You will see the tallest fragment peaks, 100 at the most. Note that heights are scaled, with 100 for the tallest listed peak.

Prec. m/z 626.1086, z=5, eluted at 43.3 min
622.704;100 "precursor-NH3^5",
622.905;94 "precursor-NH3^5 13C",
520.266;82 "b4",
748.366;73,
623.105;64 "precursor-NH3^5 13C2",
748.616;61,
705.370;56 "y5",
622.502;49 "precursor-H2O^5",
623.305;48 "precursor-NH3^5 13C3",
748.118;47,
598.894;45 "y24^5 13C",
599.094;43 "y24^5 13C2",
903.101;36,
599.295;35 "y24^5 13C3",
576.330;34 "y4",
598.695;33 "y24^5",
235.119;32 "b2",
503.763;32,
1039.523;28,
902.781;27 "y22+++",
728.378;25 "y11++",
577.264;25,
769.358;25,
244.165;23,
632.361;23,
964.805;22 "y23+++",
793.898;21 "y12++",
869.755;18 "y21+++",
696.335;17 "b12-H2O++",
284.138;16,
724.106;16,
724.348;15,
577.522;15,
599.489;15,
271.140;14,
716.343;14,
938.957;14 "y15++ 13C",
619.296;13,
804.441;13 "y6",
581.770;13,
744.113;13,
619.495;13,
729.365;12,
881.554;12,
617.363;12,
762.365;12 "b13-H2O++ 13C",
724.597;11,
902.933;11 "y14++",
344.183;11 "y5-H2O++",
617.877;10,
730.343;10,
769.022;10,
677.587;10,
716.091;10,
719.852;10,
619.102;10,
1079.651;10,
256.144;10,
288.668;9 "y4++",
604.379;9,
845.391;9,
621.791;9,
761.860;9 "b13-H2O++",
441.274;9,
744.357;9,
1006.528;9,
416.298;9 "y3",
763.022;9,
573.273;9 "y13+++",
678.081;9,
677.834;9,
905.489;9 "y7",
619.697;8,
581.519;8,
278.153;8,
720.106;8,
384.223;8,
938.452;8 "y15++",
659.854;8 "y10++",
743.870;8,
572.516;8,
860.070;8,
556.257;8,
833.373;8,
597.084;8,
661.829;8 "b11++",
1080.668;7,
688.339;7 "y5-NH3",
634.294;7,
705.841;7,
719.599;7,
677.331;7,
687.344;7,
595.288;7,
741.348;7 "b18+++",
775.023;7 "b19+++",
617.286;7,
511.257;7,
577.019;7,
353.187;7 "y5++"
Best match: HPWVC(cam)QRSTVASMMHRQETVEC(cam)LRK
Reliability: near certain, 99%
Calculated mass: 3125.4892 Da | Precursor mass error: +5.6 ppm | Explained intensity: 53% | Bond coverage: 15 of 24 | Protein: Calcium/calmodulin-dependent protein kinase type II subunit gamma (CAMK2G, Q13555) | Position in protein: 269-293 | Organism: Homo sapiens | Residues whose order the peaks leave open: C5-V10, R16-E18, L23-K25

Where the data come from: The origin of the sample is Homo sapiens. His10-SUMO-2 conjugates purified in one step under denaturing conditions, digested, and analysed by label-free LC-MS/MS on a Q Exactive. Peptides were produced with trypsin as the protease. How were the ions fragmented? By HCD.